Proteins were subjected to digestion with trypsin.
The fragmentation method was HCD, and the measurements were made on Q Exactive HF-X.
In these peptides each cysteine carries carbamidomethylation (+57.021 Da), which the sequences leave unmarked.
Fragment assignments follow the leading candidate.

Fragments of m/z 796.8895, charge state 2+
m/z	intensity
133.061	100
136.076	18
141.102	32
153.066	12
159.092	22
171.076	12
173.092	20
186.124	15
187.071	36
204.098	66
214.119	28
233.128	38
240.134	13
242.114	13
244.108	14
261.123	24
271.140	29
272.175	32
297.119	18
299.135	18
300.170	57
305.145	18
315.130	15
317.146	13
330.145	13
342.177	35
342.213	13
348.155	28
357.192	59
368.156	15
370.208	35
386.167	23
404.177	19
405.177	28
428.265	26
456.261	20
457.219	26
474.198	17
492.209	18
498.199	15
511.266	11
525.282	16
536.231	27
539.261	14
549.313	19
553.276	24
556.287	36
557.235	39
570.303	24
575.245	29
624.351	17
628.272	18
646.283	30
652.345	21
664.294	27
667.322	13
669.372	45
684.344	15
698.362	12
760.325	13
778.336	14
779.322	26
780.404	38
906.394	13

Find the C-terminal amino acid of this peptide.
Asparagine, symbol N.

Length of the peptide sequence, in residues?
The peptide has 15 residues.

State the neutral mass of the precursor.
1591.764 Da, i.e. (m/z − 1.00728) × 2.

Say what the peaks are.
133.06,y1
136.08,immonium Y
159.09,immonium W
173.09,internal TA
186.12,internal VN-CO
187.07,y2-NH3
204.10,y2
214.12,internal VN
233.13,internal PY-CO
244.11,internal WG
261.12,internal PY
271.14,internal GVN
272.18,a2
300.17,b2
305.15,y3
317.15,internal GSTA
330.15,internal PYS-H2O
342.18,internal NVQ
348.16,internal PYS
357.19,b3
370.21,internal GVNV
405.18,internal PYSG
428.27,a4
456.26,b4
457.22,internal WGVN
492.21,internal PYSGS
536.23,y6
553.28,b5-NH3
570.30,b5
652.35,b6-NH3
669.37,b6
778.34,y8-H2O
779.32,y8-NH3
780.40,b7-NH3
906.39,y9-H2O

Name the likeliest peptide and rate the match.
IWGVNVQPYSGSTAN (confidence 99%)

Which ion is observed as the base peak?
The ion at m/z 133.061 is y1, corresponding to the last residue (N), charge 1+.